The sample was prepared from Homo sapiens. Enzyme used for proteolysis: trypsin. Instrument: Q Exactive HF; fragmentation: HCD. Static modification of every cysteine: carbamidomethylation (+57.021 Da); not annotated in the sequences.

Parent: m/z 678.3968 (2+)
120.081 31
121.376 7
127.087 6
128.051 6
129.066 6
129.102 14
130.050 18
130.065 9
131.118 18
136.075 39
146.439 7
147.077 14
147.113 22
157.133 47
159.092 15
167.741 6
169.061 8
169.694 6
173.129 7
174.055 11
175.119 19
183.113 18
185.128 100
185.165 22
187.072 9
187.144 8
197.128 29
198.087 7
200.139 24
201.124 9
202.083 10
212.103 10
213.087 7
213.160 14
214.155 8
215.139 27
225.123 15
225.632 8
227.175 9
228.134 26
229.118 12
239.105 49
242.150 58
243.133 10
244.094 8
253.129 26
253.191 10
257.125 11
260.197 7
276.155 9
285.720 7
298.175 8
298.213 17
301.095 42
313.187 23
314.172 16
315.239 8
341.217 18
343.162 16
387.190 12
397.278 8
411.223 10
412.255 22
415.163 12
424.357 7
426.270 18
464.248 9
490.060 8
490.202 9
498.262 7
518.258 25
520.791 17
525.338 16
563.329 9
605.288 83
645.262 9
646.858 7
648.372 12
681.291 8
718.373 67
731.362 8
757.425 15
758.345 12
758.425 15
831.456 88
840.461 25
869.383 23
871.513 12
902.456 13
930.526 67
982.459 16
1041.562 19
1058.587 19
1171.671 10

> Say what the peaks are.
- 147.113: y1 +K
- 276.155: y2 +E
- 518.258: y4 +NQ
- 605.288: y5 +S
- 718.373: y6 +I
- 831.456: y7 +L
- 930.526: y8 +V
- 1058.587: y9 +Q
- 1171.671: y10 +L
- 185.128: b2 +IA
- 298.213: b3 +L
- 426.270: b4 +Q
- 525.338: b5 +V
- 129.102: y1-H2O
- 387.190: y3-NH3
- 1041.562: y9-NH3
- 520.791: y9-H2O(2+)
- 157.133: a2
- 313.187: internal ALQ
- 341.217: internal LQV
- 412.255: internal ALQV

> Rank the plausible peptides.
1) IALQVLISNQEK (prob. 99%)

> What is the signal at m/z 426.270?
m/z 426.270 is b4: the first 4 residues (IALQ), charge 1+.